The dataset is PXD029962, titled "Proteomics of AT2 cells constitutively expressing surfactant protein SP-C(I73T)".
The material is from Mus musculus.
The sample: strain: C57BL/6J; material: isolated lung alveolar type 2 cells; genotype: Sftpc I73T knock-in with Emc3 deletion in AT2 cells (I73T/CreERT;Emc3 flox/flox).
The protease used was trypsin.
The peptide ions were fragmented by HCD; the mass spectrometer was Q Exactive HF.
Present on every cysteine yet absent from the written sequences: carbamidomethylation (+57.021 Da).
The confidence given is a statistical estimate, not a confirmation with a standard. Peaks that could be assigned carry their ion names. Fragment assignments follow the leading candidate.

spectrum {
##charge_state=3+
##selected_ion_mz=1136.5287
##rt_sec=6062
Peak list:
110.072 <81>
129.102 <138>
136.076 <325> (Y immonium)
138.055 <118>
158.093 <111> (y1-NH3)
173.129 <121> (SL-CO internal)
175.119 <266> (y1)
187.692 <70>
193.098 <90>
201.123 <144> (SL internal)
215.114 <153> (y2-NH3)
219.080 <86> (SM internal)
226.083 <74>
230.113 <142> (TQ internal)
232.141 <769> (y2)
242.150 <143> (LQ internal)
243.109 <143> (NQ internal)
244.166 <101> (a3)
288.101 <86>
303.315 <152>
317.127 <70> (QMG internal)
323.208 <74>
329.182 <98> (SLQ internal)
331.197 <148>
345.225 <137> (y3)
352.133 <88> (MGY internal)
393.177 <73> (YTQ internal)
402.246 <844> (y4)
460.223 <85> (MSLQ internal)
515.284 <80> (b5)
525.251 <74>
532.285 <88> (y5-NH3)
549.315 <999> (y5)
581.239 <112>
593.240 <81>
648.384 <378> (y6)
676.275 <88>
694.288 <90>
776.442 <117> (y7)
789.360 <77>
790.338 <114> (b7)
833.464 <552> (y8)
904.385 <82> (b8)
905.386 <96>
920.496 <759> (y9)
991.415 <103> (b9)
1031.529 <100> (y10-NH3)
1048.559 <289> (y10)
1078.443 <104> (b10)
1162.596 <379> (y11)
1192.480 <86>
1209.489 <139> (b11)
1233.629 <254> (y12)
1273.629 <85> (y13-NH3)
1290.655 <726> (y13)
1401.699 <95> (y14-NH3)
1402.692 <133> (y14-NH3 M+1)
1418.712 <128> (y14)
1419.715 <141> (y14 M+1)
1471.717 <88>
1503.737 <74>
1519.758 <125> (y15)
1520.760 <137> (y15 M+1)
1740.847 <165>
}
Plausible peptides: {"LGTDKCDNSSMSLQMGYTQGANQSGQVFGLGR": "90%"}
Error: +8.9 ppm
Share of listed intensity explained: 83%
Protein match: Calponin-2 (Cnn2, Q08093)
Protein's organism: Mus musculus
Order not fixed by the main ion series: L1-K5, C6-D7, S12-Y17